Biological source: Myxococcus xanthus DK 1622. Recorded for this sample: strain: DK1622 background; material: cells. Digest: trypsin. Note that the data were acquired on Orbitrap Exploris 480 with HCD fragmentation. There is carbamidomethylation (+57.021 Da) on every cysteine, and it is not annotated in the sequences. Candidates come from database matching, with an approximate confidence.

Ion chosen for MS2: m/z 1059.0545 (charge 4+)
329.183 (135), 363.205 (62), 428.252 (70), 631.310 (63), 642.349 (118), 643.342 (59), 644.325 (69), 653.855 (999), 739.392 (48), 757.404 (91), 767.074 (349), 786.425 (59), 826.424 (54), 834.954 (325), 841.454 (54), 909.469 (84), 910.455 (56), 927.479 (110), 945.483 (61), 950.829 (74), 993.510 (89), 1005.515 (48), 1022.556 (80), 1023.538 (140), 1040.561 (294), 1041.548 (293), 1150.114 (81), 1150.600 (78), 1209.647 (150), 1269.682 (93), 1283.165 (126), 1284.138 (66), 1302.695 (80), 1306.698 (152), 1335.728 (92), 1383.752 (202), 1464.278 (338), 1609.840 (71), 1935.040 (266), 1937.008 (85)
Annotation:
ion	m/z
y6	642.349
y10	1041.548
y12 +PA	1209.647
y13 +P	1306.698
y13(2+)	653.855
y16(2+) +PPA	786.425
y17(2+) +P	834.954
y22(2+)	1150.114
y22(3+)	767.074
y27(3+)	950.829
b3 +TQV	329.183
b4 +V	428.252
b7 +VET	757.404
b12	1383.752
b14 +PE	1609.840
b17 +PLD	1935.040
b22(2+)	1283.165
b26(2+)	1464.278
y10-H2O	1023.538
b7-H2O	739.392
PPPA internal	363.205
PKEFE internal	631.310
Proposed peptide: TQVVVETLERLDPEPLDPKEFEPPPAPPAAEAKPAPETK
Match probability: 90%
PTMs: none; Elemental formula: C191H302N46O62; Theoretical neutral mass: 4232.1893 Da; Cleavages seen: 12 of 38; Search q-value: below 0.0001; Source protein: OB-fold nucleic acid binding domain protein (MXAN_2808, Q1D8J8); Organism: Myxococcus xanthus